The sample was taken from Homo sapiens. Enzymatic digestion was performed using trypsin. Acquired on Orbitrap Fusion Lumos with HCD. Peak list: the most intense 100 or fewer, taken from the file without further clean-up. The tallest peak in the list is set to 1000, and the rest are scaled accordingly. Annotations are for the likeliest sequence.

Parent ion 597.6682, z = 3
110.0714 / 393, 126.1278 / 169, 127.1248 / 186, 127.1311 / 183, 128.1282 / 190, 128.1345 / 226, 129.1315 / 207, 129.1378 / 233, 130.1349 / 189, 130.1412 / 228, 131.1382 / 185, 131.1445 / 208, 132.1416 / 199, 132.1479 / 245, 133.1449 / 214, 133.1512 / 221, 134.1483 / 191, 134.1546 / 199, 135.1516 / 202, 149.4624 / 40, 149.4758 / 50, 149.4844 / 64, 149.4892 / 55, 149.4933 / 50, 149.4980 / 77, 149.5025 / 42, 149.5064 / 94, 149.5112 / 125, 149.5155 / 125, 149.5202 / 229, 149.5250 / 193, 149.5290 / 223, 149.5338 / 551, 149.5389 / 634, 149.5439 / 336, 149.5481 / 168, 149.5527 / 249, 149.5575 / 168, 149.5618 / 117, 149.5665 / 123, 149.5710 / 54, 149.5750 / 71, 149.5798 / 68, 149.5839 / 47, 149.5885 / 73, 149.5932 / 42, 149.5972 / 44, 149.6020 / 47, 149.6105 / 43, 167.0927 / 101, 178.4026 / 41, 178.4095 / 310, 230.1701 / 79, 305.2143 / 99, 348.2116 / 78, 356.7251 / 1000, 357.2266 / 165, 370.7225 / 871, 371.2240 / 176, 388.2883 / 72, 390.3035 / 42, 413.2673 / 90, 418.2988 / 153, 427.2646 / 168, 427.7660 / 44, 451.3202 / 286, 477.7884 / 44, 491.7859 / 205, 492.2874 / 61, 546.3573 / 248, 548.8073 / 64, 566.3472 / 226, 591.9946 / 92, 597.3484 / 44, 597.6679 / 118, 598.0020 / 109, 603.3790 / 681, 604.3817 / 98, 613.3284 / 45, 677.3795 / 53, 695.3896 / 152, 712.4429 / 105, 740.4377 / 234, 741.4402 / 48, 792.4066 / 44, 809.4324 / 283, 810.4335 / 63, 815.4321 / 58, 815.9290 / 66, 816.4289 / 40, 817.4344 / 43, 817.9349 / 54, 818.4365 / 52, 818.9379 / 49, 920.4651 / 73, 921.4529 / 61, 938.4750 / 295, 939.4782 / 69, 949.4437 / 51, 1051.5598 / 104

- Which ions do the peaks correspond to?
  110.0714 -> imm. H, 126.1278 -> tag reporter, 127.1248 -> tag reporter, 127.1311 -> tag reporter, 128.1282 -> tag reporter, 128.1345 -> tag reporter, 129.1315 -> tag reporter, 129.1378 -> tag reporter, 130.1349 -> tag reporter, 130.1412 -> tag reporter, 131.1382 -> tag reporter, 131.1445 -> tag reporter, 132.1416 -> tag reporter, 132.1479 -> tag reporter, 133.1449 -> tag reporter, 133.1512 -> tag reporter, 134.1483 -> tag reporter, 134.1546 -> tag reporter, 135.1516 -> tag reporter, 305.2143 -> whole tag, 370.7225 -> b4^2+, 371.2240 -> b4^2+ isotope, 390.3035 -> a1, 418.2988 -> b1, 427.2646 -> b5^2+, 427.7660 -> b5^2+ isotope, 451.3202 -> y1, 491.7859 -> b6^2+, 492.2874 -> b6^2+ isotope, 546.3573 -> b2, 548.8073 -> b7^2+, 566.3472 -> y2, 591.9946 -> parent-NH3^3+, 597.6679 -> parent^3+, 598.0020 -> parent^3+ isotope, 603.3790 -> b3, 604.3817 -> b3 isotope, 613.3284 -> b8^2+, 677.3795 -> y3-H2O, 695.3896 -> y3, 712.4429 -> a4, 740.4377 -> b4, 741.4402 -> b4 isotope, 792.4066 -> y4-NH3, 809.4324 -> y4, 810.4335 -> y4 isotope, 920.4651 -> y5-H2O, 921.4529 -> y5-NH3, 938.4750 -> y5, 939.4782 -> y5 isotope, 1051.5598 -> y6

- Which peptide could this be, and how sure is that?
  [TMTpro]-LQGHLENEDK[TMTpro]
Confidence: 0.99
Alternative assignments: nothing close

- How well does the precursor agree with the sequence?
  The mass error is +0.5 ppm, as the calculated m/z is 597.6679.